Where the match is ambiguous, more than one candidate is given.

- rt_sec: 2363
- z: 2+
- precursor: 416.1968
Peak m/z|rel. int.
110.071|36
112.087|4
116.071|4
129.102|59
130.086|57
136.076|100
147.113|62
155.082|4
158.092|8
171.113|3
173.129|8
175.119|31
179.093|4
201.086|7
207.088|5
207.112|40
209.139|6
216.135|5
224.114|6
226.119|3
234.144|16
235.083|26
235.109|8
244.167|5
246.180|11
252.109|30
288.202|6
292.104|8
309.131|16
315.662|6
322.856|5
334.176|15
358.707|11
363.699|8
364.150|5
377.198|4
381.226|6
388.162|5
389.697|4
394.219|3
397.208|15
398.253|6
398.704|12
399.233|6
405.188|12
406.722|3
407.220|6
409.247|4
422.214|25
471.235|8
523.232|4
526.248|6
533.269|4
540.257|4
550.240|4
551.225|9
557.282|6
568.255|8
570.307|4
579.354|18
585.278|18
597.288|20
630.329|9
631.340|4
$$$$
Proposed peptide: AYAEYSK
Confidence: secure, 98%
Mods: none
Monoisotopic mass: 830.3810 Da
Intensity explained: 45%
Bond coverage: 5 of 6
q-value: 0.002
Organism: Mus musculus
Residues the ladder does not order: A1-Y2
Peak annotations: 129.102 = y1-H2O | 130.086 = y1-NH3 | 136.076 = immonium Y | 147.113 = y1 | 207.112 = a2 | 216.135 = y2-H2O | 234.144 = y2 | 235.109 = b2 | 364.150 = internal YAE | 397.208 = y3 | 526.248 = y4 | 597.288 = y5
Looks chimeric with: NHGLYVK [z=2] - 246.180 = y2 | 252.109 = b2 | 309.131 = b3 | 409.247 = y3 | 422.214 = b4 | 585.278 = b5

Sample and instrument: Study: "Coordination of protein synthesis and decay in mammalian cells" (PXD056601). Species of origin: Mus musculus. Proteolysis: trypsin. Instrument and fragmentation method: Orbitrap Exploris 480, HCD.